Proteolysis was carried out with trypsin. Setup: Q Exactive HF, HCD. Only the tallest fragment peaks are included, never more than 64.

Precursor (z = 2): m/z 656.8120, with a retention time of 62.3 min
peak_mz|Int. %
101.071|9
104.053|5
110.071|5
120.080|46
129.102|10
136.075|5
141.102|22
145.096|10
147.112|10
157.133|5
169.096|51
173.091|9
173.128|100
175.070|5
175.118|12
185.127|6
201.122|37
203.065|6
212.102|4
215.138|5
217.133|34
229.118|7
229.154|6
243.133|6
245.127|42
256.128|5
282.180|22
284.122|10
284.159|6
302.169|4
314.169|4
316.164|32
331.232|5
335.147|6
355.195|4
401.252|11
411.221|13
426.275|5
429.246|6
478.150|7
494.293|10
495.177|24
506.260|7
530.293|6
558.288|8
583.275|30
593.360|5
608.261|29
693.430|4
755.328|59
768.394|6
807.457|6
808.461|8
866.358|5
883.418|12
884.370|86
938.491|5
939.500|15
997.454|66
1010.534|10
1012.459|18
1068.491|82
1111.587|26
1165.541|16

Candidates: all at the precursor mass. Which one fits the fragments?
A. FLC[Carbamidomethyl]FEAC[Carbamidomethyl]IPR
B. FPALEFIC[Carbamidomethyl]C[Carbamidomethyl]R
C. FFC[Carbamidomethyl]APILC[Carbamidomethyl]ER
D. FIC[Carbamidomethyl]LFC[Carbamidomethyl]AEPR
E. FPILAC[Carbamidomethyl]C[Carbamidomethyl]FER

It is B, FPALEFIC[Carbamidomethyl]C[Carbamidomethyl]R. Matched b and y fragment ions: 3 for A, 14 for B, 3 for C, 3 for D and 5 for E.

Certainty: 99%
Fragment ions: 120.080 -> imm. F | 141.102 -> PA-CO internal | 157.133 -> AL-CO internal | 169.096 -> PA internal | 175.118 -> y1 | 185.127 -> AL internal | 215.138 -> LE-CO internal | 217.133 -> a2 | 243.133 -> LE internal | 245.127 -> b2 | 282.180 -> PAL internal | 314.169 -> ALE internal | 316.164 -> b3 | 335.147 -> y2 | 401.252 -> a4 | 411.221 -> PALE internal | 429.246 -> b4 | 478.150 -> y3-NH3 | 495.177 -> y3 | 530.293 -> a5 | 558.288 -> b5 | 583.275 -> y9^2 | 608.261 -> y4 | 755.328 -> y5 | 866.358 -> y6-H2O | 884.370 -> y6 | 997.454 -> y7 | 1068.491 -> y8 | 1165.541 -> y9